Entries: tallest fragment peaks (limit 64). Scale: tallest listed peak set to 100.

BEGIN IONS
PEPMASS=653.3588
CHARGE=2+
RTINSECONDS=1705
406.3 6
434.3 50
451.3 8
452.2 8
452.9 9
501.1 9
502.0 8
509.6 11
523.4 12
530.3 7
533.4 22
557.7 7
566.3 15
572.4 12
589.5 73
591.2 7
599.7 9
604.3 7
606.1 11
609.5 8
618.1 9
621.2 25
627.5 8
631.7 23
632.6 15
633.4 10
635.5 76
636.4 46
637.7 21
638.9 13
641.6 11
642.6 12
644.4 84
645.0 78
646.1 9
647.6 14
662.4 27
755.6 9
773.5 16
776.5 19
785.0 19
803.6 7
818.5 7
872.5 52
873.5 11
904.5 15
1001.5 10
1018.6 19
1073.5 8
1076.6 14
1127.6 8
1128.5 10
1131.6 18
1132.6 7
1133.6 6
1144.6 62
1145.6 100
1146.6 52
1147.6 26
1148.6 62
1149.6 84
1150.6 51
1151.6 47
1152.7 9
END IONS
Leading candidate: (+304.21)-EVENQNLR (prob. 99%)
Formula: C48[13C]7H93N15[15N]2O19 | Mass error: +1.6 ppm | Explained intensity: 18% | Backbone bonds with an ion: 7 of 7 | Observed mass: 1304.703 Da
Fragment matches: 406.3 a1 | 434.3 b1 | 530.3 y4 | 533.4 b2 | 662.4 b3 | 773.5 y6 | 776.5 b4 | 872.5 y7 | 873.5 y7+i | 904.5 b5 | 1001.5 b6-NH3 | 1018.6 b6 | 1131.6 b7 | 1132.6 b7+i

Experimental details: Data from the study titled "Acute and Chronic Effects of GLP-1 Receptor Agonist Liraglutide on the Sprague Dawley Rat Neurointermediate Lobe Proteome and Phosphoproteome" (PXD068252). The origin of the sample is Rattus norvegicus. Sample conditions: material: neurointermediate lobe of pituitary; strain: Sprague Dawley; fraction: 10. enzyme=trypsin. Fragmentation by CID; spectra measured on Orbitrap Fusion Lumos. MS2 resolution: low (0.5 m/z tolerance).